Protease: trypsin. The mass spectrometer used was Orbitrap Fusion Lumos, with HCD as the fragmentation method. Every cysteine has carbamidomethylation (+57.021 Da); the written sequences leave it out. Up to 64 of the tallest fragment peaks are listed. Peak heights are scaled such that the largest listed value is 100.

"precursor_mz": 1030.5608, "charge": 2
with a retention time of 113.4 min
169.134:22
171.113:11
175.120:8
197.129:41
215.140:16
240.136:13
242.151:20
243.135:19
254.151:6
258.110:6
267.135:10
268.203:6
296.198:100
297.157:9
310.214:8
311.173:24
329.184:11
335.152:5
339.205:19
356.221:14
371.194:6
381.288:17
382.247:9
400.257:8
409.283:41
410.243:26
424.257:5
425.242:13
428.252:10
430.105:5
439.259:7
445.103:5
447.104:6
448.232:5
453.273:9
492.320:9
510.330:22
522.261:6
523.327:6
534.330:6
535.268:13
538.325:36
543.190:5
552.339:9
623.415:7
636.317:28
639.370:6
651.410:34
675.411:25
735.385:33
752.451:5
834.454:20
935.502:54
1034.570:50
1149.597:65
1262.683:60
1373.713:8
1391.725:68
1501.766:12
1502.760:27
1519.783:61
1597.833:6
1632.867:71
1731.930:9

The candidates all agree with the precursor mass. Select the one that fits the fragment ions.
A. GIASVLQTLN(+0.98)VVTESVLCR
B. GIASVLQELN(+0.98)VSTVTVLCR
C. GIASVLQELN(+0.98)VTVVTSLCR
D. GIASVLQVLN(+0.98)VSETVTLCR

GIASVLQELN(+0.98)VTVVTSLCR (C).

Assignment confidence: 99%
What each peak is:
b2 171.113
y1 175.120
int EL-CO 215.140
b3 242.151
int EL 243.135
int QE 258.110
b4-H2O 311.173
b4 329.184
y2 335.152
int LQE 371.194
a5 400.257
b5-H2O 410.243
b5 428.252
y3 448.232
b6-H2O 523.327
y4 535.268
y5 636.317
y6 735.385
y7 834.454
y8 935.502
y9 1034.570
y10 1149.597
y11 1262.683
y12-H2O 1373.713
y12 1391.725
y13-H2O 1501.766
y13-NH3 1502.760
y13 1519.783
y14 1632.867
y15 1731.930